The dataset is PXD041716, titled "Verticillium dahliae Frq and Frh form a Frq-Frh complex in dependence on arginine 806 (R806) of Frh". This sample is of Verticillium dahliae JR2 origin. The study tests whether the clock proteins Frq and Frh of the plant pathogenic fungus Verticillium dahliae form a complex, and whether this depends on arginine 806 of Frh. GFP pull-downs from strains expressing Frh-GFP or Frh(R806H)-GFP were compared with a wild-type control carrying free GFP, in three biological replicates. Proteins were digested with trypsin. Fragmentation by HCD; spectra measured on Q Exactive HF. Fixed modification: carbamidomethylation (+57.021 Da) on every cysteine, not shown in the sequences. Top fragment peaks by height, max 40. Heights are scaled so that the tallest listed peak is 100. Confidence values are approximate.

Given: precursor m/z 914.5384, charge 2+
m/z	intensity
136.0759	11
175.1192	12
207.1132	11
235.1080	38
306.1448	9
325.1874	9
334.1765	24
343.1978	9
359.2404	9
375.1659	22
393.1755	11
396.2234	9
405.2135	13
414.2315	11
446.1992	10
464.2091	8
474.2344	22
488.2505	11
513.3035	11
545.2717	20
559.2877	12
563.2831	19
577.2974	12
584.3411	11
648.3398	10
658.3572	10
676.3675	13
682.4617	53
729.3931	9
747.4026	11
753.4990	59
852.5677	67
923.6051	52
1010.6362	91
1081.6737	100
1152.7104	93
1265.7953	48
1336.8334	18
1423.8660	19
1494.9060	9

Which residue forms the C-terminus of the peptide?
Arginine, R.

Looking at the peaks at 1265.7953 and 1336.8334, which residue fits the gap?
The gap comes to 71.0381. The residue that fits is alanine (A), residue mass 71.0371.

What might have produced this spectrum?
{"YAVASALAASAVAPLLLAR": "very high, 99%"}

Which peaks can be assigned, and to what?
136.08	imm Y
175.12	y1+
207.11	a2+
235.11	b2+
334.18	b3+
343.20	int(ASAL)
359.24	y3+
405.21	b4+
474.23	b5-H2O+
545.27	b6-H2O+
563.28	b6+
658.36	b7-H2O+
676.37	b7+
682.46	y6+
729.39	b8-H2O+
747.40	b8+
753.50	y7+
852.57	y8+
923.61	y9+
1010.64	y10+
1081.67	y11+
1152.71	y12+
1265.80	y13+
1336.83	y14+
1423.87	y15+
1494.91	y16+

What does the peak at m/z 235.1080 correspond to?
That's b2+ at m/z 235.1080, in other words the first 2 residues (YA), charge 1+.

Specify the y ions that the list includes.
y1, y3, y6, y7, y8, y9, y10, y11, y12, y13, y14, y15 and y16.

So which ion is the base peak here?
m/z 1081.6737 is y11+: the last 11 residues (ASAVAPLLLAR), charge 1+.

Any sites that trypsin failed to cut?
It has none.